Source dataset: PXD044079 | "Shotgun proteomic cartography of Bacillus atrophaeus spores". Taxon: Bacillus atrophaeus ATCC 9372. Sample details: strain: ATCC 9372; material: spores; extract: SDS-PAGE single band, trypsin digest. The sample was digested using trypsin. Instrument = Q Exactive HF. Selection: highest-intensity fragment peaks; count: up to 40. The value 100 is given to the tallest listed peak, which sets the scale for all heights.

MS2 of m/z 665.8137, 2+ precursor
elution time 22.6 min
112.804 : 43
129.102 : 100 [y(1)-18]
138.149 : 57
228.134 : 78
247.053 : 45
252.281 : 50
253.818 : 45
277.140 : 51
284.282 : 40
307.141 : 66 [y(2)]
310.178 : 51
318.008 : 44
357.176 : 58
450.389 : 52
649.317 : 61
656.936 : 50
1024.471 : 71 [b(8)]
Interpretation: RKDDAYQFC(+57.02)K [possible]
Precursor neutral mass: 1329.613 Da